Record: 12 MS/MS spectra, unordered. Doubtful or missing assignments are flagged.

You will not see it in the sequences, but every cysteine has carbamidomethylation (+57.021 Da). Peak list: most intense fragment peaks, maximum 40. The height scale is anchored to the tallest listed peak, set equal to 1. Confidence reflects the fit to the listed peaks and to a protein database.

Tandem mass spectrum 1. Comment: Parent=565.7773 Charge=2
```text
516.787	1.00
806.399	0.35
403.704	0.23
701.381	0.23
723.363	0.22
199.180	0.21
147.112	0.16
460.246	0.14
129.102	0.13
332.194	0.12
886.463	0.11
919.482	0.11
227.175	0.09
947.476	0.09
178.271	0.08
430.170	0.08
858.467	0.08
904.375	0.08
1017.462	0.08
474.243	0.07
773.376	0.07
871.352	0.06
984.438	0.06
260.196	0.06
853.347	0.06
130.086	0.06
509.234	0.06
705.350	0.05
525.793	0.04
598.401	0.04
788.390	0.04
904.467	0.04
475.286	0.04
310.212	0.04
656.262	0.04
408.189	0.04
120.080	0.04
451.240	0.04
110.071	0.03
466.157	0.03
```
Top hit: no reliable match

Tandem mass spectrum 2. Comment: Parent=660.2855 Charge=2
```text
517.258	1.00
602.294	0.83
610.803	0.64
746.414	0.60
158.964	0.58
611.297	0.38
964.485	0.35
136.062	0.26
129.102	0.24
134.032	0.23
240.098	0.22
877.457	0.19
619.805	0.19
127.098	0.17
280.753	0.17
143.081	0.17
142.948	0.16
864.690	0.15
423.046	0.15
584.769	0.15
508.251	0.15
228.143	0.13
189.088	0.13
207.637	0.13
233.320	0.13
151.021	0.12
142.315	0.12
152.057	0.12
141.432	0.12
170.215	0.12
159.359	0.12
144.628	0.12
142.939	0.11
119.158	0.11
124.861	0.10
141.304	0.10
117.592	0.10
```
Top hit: no confident match

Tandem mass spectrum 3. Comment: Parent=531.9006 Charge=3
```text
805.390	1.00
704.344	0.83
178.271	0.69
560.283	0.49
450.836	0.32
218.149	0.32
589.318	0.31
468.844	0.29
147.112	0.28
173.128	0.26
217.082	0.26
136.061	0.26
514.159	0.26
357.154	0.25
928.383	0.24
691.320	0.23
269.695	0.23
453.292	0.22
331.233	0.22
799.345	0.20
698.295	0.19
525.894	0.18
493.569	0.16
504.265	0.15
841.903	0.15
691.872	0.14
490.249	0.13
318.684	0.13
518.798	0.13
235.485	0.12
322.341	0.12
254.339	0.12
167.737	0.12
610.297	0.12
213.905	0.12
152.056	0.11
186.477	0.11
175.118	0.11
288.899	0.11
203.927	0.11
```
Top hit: S(ph)KSFAGMTDEELAK (prob. 65%); else SKS(ph)FAGMTDEELAK (prob. 35%)
Peak labels for the first candidate:
```text
805.390	1.00 (y7)
704.344	0.83 (y6)
178.271	0.69 (unassigned)
560.283	0.49 (b6-H3PO4)
450.836	0.32 (unassigned)
218.149	0.32 (y2)
589.318	0.31 (y5)
468.844	0.29 (unassigned)
147.112	0.28 (y1)
173.128	0.26 (unassigned)
217.082	0.26 (unassigned)
136.061	0.26 (unassigned)
514.159	0.26 (unassigned)
357.154	0.25 (unassigned)
928.383	0.24 (unassigned)
691.320	0.23 (b7-H3PO4)
269.695	0.23 (unassigned)
453.292	0.22 (unassigned)
331.233	0.22 (y3)
799.345	0.20 (unassigned)
698.295	0.19 (unassigned)
525.894	0.18 (parent-H2O^3)
493.569	0.16 (unassigned)
504.265	0.15 (unassigned)
841.903	0.15 (unassigned)
691.872	0.14 (unassigned)
490.249	0.13 (unassigned)
318.684	0.13 (unassigned)
518.798	0.13 (unassigned)
235.485	0.12 (unassigned)
322.341	0.12 (unassigned)
254.339	0.12 (unassigned)
167.737	0.12 (unassigned)
610.297	0.12 (unassigned)
213.905	0.12 (unassigned)
152.056	0.11 (unassigned)
186.477	0.11 (unassigned)
175.118	0.11 (unassigned)
288.899	0.11 (unassigned)
203.927	0.11 (unassigned)
```

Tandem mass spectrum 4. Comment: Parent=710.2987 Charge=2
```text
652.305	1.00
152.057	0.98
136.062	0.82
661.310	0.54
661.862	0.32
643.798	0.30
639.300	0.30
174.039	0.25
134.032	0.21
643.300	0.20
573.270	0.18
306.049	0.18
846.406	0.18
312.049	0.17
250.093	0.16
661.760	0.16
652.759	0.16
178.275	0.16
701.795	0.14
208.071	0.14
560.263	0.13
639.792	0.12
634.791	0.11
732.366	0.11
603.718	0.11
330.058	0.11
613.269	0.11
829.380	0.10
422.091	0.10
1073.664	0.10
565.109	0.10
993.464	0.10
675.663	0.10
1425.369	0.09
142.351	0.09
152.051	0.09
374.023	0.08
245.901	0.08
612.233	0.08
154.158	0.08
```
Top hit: no peptide assigned

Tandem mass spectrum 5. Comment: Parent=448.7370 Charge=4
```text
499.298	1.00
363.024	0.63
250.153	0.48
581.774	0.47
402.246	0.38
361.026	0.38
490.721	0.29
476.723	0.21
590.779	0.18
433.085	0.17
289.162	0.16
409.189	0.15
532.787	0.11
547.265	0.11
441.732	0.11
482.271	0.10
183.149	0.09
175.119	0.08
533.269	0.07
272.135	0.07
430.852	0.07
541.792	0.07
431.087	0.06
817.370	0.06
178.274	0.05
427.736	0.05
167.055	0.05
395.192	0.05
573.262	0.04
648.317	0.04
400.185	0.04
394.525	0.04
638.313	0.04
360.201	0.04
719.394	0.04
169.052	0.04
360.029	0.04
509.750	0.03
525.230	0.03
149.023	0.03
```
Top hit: KRS(ph)EVHYISIPLNR (prob. 99%)
Elemental formula: C76H127N24O24P | Error: -0.2 ppm
Peak labels:
```text
499.298	1.00 (y4)
363.024	0.63 (unassigned)
250.153	0.48 (y4^2)
581.774	0.47 (b9-H2O^2)
402.246	0.38 (y3)
361.026	0.38 (unassigned)
490.721	0.29 (b7^2)
476.723	0.21 (unassigned)
590.779	0.18 (b9^2)
433.085	0.17 (unassigned)
289.162	0.16 (y2)
409.189	0.15 (b6^2)
532.787	0.11 (unassigned)
547.265	0.11 (b8^2)
441.732	0.11 (b7-H3PO4^2)
482.271	0.10 (y4-NH3)
183.149	0.09 (unassigned)
175.119	0.08 (y1)
533.269	0.07 (unassigned)
272.135	0.07 (y2-NH3)
430.852	0.07 (unassigned)
541.792	0.07 (b9-H3PO4^2)
431.087	0.06 (unassigned)
817.370	0.06 (b6)
178.274	0.05 (unassigned)
427.736	0.05 (unassigned)
167.055	0.05 (unassigned)
395.192	0.05 (unassigned)
573.262	0.04 (unassigned)
648.317	0.04 (unassigned)
400.185	0.04 (b6-H2O^2)
394.525	0.04 (unassigned)
638.313	0.04 (b10-H2O^2)
360.201	0.04 (b6-H3PO4^2)
719.394	0.04 (b6-H3PO4)
169.052	0.04 (unassigned)
360.029	0.04 (unassigned)
509.750	0.03 (unassigned)
525.230	0.03 (unassigned)
149.023	0.03 (unassigned)
```

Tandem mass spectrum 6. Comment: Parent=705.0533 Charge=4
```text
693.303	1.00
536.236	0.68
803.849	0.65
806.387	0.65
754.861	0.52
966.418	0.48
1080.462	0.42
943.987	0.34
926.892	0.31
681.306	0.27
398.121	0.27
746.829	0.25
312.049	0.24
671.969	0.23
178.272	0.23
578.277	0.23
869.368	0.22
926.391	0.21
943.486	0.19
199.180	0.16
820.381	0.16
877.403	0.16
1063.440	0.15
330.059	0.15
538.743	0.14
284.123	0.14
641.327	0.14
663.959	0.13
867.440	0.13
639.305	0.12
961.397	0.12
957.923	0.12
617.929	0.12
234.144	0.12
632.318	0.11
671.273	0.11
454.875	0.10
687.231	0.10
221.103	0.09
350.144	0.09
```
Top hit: RSRS(ph)PFQHIGDMNMNCIDNETSK (prob. 80%); else RS(ph)RSPFQHIGDMNMNCIDNETSK (prob. 20%)
Peak labels for the first candidate:
```text
693.303	1.00 (y6)
536.236	0.68 (b13^3)
803.849	0.65 (b13^2)
806.387	0.65 (y7)
754.861	0.52 (b13-H3PO4^2)
966.418	0.48 (y8)
1080.462	0.42 (y9)
943.987	0.34 (unassigned)
926.892	0.31 (b15^2 13C)
681.306	0.27 (b11^2)
398.121	0.27 (unassigned)
746.829	0.25 (b12^2)
312.049	0.24 (unassigned)
671.969	0.23 (unassigned)
178.272	0.23 (unassigned)
578.277	0.23 (y5)
869.368	0.22 (b14^2)
926.391	0.21 (b15^2)
943.486	0.19 (unassigned)
199.180	0.16 (unassigned)
820.381	0.16 (b14-H3PO4^2)
877.403	0.16 (b15-H3PO4^2)
1063.440	0.15 (y9-NH3)
330.059	0.15 (unassigned)
538.743	0.14 (b8^2)
284.123	0.14 (b4^2)
641.327	0.14 (unassigned)
663.959	0.13 (unassigned)
867.440	0.13 (unassigned)
639.305	0.12 (unassigned)
961.397	0.12 (unassigned)
957.923	0.12 (unassigned)
617.929	0.12 (b15^3)
234.144	0.12 (y2)
632.318	0.11 (b11-H3PO4^2)
671.273	0.11 (b16^3)
454.875	0.10 (unassigned)
687.231	0.10 (unassigned)
221.103	0.09 (unassigned)
350.144	0.09 (unassigned)
```

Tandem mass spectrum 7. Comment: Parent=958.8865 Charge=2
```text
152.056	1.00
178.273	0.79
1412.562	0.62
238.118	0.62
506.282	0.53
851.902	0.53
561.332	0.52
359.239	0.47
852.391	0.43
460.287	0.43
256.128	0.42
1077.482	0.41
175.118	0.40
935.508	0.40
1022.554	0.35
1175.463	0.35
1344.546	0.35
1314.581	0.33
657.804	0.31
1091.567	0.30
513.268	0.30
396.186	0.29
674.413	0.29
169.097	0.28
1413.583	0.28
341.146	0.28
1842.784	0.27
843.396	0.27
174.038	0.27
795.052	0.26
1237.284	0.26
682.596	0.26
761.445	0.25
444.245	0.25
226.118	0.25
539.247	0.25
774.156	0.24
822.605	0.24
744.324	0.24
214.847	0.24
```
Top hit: ASSSS(ph)NNS(ph)SSSSITTALR (prob. 30%); else ASSS(ph)SNNS(ph)SSSSITTALR (prob. 20%); else ASS(ph)SSNNS(ph)SSSSITTALR (prob. 15%); else AS(ph)SSSNNS(ph)SSSSITTALR (prob. 15%); else none of these (prob. 20%)
Peak labels for the first candidate:
```text
152.056	1.00 (unassigned)
178.273	0.79 (unassigned)
1412.562	0.62 (unassigned)
238.118	0.62 (unassigned)
506.282	0.53 (unassigned)
851.902	0.53 (unassigned)
561.332	0.52 (y5)
359.239	0.47 (y3)
852.391	0.43 (unassigned)
460.287	0.43 (y4)
256.128	0.42 (unassigned)
1077.482	0.41 (unassigned)
175.118	0.40 (y1)
935.508	0.40 (y9)
1022.554	0.35 (y10)
1175.463	0.35 (unassigned)
1344.546	0.35 (unassigned)
1314.581	0.33 (unassigned)
657.804	0.31 (unassigned)
1091.567	0.30 (y11-H3PO4)
513.268	0.30 (unassigned)
396.186	0.29 (unassigned)
674.413	0.29 (y6)
169.097	0.28 (unassigned)
1413.583	0.28 (unassigned)
341.146	0.28 (unassigned)
1842.784	0.27 (unassigned)
843.396	0.27 (unassigned)
174.038	0.27 (unassigned)
795.052	0.26 (unassigned)
1237.284	0.26 (unassigned)
682.596	0.26 (unassigned)
761.445	0.25 (y7)
444.245	0.25 (unassigned)
226.118	0.25 (unassigned)
539.247	0.25 (unassigned)
774.156	0.24 (unassigned)
822.605	0.24 (unassigned)
744.324	0.24 (unassigned)
214.847	0.24 (unassigned)
```

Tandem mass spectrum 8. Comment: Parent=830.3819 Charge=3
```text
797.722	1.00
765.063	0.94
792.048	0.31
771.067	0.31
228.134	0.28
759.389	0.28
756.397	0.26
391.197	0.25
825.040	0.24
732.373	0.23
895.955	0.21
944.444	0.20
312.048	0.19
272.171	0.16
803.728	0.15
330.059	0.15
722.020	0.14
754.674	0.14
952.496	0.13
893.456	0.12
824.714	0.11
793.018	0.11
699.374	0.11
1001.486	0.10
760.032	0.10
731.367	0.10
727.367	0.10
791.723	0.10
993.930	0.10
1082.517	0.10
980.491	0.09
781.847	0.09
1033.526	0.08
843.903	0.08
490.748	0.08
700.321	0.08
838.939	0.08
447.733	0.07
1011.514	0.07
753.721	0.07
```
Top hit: no confident match

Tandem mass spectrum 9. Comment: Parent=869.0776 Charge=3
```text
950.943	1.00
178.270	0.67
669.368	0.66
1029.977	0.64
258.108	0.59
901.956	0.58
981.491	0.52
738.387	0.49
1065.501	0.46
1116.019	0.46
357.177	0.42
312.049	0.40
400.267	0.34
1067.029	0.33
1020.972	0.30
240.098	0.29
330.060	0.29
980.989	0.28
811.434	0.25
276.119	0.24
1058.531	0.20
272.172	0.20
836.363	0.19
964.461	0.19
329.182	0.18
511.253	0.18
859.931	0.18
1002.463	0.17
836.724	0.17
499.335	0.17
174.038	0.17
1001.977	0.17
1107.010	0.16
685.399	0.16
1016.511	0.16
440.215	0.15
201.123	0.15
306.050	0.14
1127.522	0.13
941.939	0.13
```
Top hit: no confident match

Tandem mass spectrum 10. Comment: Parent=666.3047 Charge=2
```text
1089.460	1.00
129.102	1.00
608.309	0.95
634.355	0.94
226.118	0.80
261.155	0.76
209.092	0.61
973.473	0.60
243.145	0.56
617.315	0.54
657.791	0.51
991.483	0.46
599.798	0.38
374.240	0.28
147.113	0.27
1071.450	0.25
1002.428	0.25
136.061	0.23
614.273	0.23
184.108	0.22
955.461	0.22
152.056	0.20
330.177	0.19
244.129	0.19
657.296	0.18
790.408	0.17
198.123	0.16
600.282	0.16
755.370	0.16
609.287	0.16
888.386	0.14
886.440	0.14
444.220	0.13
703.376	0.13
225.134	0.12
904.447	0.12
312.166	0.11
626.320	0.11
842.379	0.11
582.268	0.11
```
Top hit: NKSNSS(ph)PYLNK (prob. 90%); else NKSNS(ph)SPYLNK (prob. 5%)
Elemental formula: C53H87N16O22P | Error: +2.3 ppm
Peak labels for the first candidate:
```text
1089.460	1.00 (y9)
129.102	1.00 (y1-H2O)
608.309	0.95 (unassigned)
634.355	0.94 (y5)
226.118	0.80 (b2-NH3)
261.155	0.76 (y2)
209.092	0.61 (unassigned)
973.473	0.60 (b9-H3PO4)
243.145	0.56 (b2)
617.315	0.54 (parent-H3PO4^2)
657.791	0.51 (parent-NH3^2)
991.483	0.46 (y9-H3PO4)
599.798	0.38 (unassigned)
374.240	0.28 (y3)
147.113	0.27 (y1)
1071.450	0.25 (b9)
1002.428	0.25 (y8)
136.061	0.23 (unassigned)
614.273	0.23 (unassigned)
184.108	0.22 (unassigned)
955.461	0.22 (unassigned)
152.056	0.20 (unassigned)
330.177	0.19 (b3)
244.129	0.19 (y2-NH3)
657.296	0.18 (parent-H2O^2)
790.408	0.17 (y7-H3PO4)
198.123	0.16 (unassigned)
600.282	0.16 (unassigned)
755.370	0.16 (unassigned)
609.287	0.16 (y10^2)
888.386	0.14 (y7)
886.440	0.14 (unassigned)
444.220	0.13 (b4)
703.376	0.13 (y6-H3PO4)
225.134	0.12 (b2-H2O)
904.447	0.12 (y8-H3PO4)
312.166	0.11 (b3-H2O)
626.320	0.11 (unassigned)
842.379	0.11 (unassigned)
582.268	0.11 (unassigned)
```

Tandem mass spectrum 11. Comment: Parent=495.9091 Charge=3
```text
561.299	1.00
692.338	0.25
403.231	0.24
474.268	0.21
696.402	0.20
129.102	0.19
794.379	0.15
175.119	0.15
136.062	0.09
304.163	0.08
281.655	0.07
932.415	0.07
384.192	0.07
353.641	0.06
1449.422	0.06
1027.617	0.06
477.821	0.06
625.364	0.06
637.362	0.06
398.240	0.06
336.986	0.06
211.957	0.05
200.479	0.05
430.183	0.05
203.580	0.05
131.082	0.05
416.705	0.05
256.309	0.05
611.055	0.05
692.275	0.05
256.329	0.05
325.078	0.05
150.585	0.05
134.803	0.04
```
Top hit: IKSS(ph)INAMSAVER (prob. 50%); else IKS(ph)SINAMSAVER (prob. 45%)
Peak labels for the first candidate:
```text
561.299	1.00 (y5)
692.338	0.25 (y6)
403.231	0.24 (y3)
474.268	0.21 (y4)
696.402	0.20 (b7-H3PO4)
129.102	0.19 (unassigned)
794.379	0.15 (b7)
175.119	0.15 (y1)
136.062	0.09 (unassigned)
304.163	0.08 (y2)
281.655	0.07 (unassigned)
932.415	0.07 (unassigned)
384.192	0.07 (unassigned)
353.641	0.06 (unassigned)
1449.422	0.06 (unassigned)
1027.617	0.06 (unassigned)
477.821	0.06 (unassigned)
625.364	0.06 (b6-H3PO4)
637.362	0.06 (unassigned)
398.240	0.06 (b4-H3PO4)
336.986	0.06 (unassigned)
211.957	0.05 (unassigned)
200.479	0.05 (unassigned)
430.183	0.05 (unassigned)
203.580	0.05 (unassigned)
131.082	0.05 (unassigned)
416.705	0.05 (unassigned)
256.309	0.05 (unassigned)
611.055	0.05 (unassigned)
692.275	0.05 (unassigned)
256.329	0.05 (unassigned)
325.078	0.05 (unassigned)
150.585	0.05 (unassigned)
134.803	0.04 (unassigned)
```

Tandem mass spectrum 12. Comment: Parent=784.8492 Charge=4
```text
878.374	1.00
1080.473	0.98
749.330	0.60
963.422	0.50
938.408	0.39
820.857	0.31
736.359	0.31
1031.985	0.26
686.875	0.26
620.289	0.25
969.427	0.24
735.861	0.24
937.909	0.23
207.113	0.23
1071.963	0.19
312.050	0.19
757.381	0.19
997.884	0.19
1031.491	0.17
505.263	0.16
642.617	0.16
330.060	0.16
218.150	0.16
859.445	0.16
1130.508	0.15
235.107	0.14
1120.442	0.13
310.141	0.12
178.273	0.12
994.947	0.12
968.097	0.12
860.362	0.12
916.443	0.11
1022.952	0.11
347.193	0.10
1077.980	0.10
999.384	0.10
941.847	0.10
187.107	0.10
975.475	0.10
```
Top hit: none found

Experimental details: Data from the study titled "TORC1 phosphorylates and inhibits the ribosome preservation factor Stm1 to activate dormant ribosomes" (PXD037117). Species listed for the study: Saccharomyces cerevisiae and Homo sapiens. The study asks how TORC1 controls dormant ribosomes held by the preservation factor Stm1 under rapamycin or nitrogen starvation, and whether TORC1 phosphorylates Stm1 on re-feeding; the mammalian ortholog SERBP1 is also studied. The mass spectrometer used for acquisition was Orbitrap Fusion Lumos.